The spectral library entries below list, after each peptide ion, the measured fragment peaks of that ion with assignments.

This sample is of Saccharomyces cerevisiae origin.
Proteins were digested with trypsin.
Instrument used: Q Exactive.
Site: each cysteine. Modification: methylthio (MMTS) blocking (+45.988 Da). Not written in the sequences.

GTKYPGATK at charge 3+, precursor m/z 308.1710
(66.27; 10.11)
(70.07; 100.00) [imm(P)]
(72.08; 54.74)
(74.06; 16.30) [y1 2+]
(84.04; 23.83)
(84.08; 70.26) [imm(K-NH3)]
(86.06; 5.25)
(86.10; 20.95)
(87.08; 5.03)
(97.49; 7.03)
(102.06; 11.27)
(110.07; 14.98)
(113.07; 5.38)
(129.10; 70.17) [y1-H2O]
(130.09; 18.48) [y1-NH3]
(131.08; 7.18) [a2]
(136.08; 40.01) [imm(Y)]
(143.12; 17.98)
(147.11; 27.34) [y1]
(167.69; 3.55)
(169.10; 4.39)
(171.11; 22.64)
(175.12; 6.11)
(197.13; 14.65)
(230.15; 5.57) [y2-H2O]
(240.13; 3.83)
(247.14; 4.96)
(248.16; 19.02) [y2]
(271.15; 3.79)
(287.17; 5.01) [b3]
(319.20; 12.28) [y3]
(339.17; 5.54)
(341.19; 21.62)
(343.21; 4.95)
(376.22; 22.79) [y4]
(432.22; 5.97) [b4-H2O]
(450.23; 21.47) [b4]
(473.27; 22.39) [y5]
(636.33; 5.31) [y6]
Match confidence: 99%

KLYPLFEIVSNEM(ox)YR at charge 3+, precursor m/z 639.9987
(136.08; 23.44) [imm(Y)]
(159.09; 16.02)
(165.10; 8.25)
(175.12; 14.21) [y1]
(185.16; 7.22)
(187.14; 11.31)
(201.12; 8.41)
(227.17; 8.29)
(276.13; 44.56)
(393.30; 13.51)
(487.25; 9.67) [PLFE internal]
(615.38; 14.11) [b5]
(728.30; 9.58) [y5]
(751.34; 47.07) [y6-CH4SO]
(762.45; 12.27) [b6]
(798.30; 10.44) [y6-NH3]
(815.33; 49.54) [y6]
(850.40; 12.34) [y7-CH4SO]
(891.48; 100.00) [b7]
(899.53; 8.87)
(914.40; 27.22) [y7]
(1004.57; 28.12) [b8]
Match confidence: 99%

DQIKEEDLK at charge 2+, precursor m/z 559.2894
(84.04; 10.74) [imm(E-H2O)]
(84.08; 67.67) [imm(K-NH3)]
(86.10; 85.24) [imm(L/I)]
(97.48; 10.09)
(110.07; 11.26)
(112.09; 7.15)
(129.10; 100.00) [y1-H2O]
(130.09; 23.12) [y1-NH3]
(133.06; 10.45)
(147.11; 46.73) [y1]
(157.13; 6.83)
(169.06; 5.34)
(175.12; 23.37)
(187.07; 5.92)
(203.08; 9.45)
(227.07; 6.77) [b2-NH3]
(229.12; 7.25) [DL internal]
(240.13; 7.05)
(242.19; 7.56) [y2-H2O]
(244.09; 74.64) [b2]
(246.18; 7.42)
(260.20; 67.04) [y2]
(301.99; 5.65)
(314.18; 7.25)
(319.96; 10.45)
(331.21; 17.97)
(357.18; 10.63) [b3]
(370.69; 11.26)
(467.19; 5.77)
(502.21; 9.96) [KEED internal]
(615.30; 20.90) [y5-H2O]
(643.31; 21.55)
(690.38; 7.64)
(761.40; 24.59) [y6]
(858.38; 20.60) [b7]
(860.51; 7.97)
(874.49; 10.98) [y7]
Match confidence: 99%